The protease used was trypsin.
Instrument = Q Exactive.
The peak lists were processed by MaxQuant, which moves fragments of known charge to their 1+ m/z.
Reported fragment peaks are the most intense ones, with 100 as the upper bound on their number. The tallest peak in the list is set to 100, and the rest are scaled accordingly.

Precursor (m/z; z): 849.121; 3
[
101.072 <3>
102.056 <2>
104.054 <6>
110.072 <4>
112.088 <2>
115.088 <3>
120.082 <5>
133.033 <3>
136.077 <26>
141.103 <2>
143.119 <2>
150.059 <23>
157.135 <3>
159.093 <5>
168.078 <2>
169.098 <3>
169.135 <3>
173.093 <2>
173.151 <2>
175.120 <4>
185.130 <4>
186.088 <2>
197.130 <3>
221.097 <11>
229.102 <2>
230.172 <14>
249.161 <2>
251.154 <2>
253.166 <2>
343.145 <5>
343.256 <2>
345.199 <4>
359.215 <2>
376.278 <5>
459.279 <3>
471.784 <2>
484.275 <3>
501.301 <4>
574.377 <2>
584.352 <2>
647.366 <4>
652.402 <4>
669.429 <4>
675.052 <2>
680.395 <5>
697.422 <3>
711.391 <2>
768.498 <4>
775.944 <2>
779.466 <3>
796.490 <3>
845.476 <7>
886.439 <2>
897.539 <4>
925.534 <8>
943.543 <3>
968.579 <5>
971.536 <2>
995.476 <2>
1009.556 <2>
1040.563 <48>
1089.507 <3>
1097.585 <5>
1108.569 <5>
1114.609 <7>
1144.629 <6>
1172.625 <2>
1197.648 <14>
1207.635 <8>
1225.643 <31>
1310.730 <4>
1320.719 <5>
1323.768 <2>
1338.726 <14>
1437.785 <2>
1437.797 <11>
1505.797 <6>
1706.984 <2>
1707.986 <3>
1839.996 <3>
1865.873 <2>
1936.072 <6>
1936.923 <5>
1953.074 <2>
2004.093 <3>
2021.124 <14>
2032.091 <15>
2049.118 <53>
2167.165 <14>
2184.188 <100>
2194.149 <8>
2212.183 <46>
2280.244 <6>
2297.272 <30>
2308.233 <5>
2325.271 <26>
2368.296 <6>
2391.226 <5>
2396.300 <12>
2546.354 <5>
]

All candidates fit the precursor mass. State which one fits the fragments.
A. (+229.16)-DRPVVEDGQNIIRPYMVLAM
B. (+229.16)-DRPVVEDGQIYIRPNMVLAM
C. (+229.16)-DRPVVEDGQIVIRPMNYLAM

Option C: (+229.16)-DRPVVEDGQIVIRPMNYLAM.

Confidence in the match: secure, 99%
Peak identities: 2184.188: a17, 2049.118: b16, 1040.563: b7, 2212.183: b17, 1225.643: b9, 2297.272: a18, 136.077: imm(Y), 2325.271: b18, 150.059: y1, 2032.091: b16-NH3, 230.172: tag ion, 2021.124: a16, 1197.648: a9, 1338.726: b10, 2396.300: b19, 221.097: y2, 925.534: b6, 1207.635: y10, 845.476: b13-NH3^2+, 1505.797: y13, 104.054: imm(M), 2368.296: a19, 1108.569: y9, 343.145: PMN internal, 1320.719: y11, 1097.585: b8, 680.395: b4-NH3, 2308.233: b18-NH3, 1310.730: a10, 897.539: a6, 669.429: a4, 768.498: a5, 345.199: b1, 185.130: LA internal, 501.301: b2, 101.072: imm(Q), 157.135: LA-CO internal, 169.135: PV-CO internal, 484.275: b2-NH3, 1707.986: b13 isotope, 779.466: b5-NH3, 197.130: PV internal, 697.422: b4, 796.490: b5, 775.944: b12^2+, 229.102: PM internal, 112.088: imm(R-NH3), 251.154: b2^2+, 1706.984: b13, 186.088: GQ internal, 995.476: y8, 102.056: imm(E), 1437.785: b11